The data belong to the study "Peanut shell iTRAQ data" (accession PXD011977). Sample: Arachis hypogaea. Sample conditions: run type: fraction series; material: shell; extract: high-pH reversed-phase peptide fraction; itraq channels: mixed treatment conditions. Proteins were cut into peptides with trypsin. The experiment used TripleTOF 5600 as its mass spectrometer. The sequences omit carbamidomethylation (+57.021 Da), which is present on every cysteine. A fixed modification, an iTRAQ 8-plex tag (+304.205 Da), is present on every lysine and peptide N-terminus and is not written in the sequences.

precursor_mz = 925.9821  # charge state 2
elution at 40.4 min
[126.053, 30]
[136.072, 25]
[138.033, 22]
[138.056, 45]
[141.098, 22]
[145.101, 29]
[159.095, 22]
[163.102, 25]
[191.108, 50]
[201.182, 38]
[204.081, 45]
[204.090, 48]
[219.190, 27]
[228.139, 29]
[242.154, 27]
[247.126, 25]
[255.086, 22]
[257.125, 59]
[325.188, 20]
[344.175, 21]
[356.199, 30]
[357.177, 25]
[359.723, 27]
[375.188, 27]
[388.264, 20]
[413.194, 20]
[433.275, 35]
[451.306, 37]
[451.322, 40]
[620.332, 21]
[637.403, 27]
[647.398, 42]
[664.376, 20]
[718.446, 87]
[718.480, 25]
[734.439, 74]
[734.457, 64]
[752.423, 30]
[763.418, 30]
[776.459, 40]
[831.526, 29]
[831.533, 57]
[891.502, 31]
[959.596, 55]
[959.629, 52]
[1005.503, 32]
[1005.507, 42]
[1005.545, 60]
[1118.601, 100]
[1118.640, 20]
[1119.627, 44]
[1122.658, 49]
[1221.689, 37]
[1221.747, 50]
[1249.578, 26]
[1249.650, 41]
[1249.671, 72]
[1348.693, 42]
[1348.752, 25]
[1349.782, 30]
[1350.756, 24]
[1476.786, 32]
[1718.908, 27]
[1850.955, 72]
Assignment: QTEIDNLMVQQLD
How sure: confident, 98%
Lower-ranked matches: none close
Modified residues: only the fixed ones
Elemental formula: C71[13C]7H131N20[15N]O28S
Error: +5.3 ppm
Bond coverage: 8 of 12
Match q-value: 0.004
Observed mass: 1849.950 Da
Order not shown by the fragments: T2-I4, D5-N6, L12-D13
Ion assignments: {"y2": 247.126, "y3-H2O": 357.177, "y3": 375.188, "b1": 433.275, "b4": 776.459, "b6": 1005.507, "b7": 1118.601, "b8": 1249.650, "b9": 1348.693, "b10": 1476.786, "parent": 1850.955}